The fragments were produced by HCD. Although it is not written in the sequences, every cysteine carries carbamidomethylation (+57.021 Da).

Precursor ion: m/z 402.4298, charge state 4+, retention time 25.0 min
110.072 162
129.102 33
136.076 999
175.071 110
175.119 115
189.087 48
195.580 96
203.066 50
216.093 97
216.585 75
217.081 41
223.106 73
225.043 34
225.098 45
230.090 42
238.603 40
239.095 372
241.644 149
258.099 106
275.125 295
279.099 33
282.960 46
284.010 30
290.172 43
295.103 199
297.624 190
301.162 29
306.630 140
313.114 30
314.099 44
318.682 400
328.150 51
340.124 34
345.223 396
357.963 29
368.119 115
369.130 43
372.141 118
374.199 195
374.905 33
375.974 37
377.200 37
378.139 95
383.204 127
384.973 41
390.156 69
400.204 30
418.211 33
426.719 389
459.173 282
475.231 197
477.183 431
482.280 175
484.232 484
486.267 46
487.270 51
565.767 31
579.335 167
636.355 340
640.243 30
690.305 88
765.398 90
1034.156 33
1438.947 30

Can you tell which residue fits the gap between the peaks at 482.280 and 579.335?
That is a gap of 97.055, so it matches proline (P) (residue mass 97.053).

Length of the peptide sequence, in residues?
14 residues long.

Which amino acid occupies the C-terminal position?
Arginine, written R.

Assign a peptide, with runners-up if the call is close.
HHDSYDSEGPHGLR (confidence 99%)

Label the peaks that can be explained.
Imm-Y (136.076) | y9++ (484.232) | b4 (477.183) | y6++ (318.682) | y3 (345.223) | y8++ (426.719) | b4++ (239.095) | y6 (636.355) | b2 (275.125) | b4-H2O (459.173) | y9-H2O++ (475.231) | y7-H2O++ (374.199) | y4 (482.280) | y5 (579.335) | Imm-H (110.072) | y4++ (241.644) | y7++ (383.204) | b3-H2O (372.141) | y1 (175.119) | internal DS-CO (175.071) | b3++ (195.580) | b6++ (378.139) | y7 (765.398) | b3 (390.156) | internal DS (203.066) | internal SE-CO (189.087) | y5++ (290.172) | b4-H2O++ (230.090) | internal SE (217.081) | internal HDS (340.124) | y8-NH3++ (418.211) | internal YD (279.099) | y10++ (565.767) | b5 (640.243)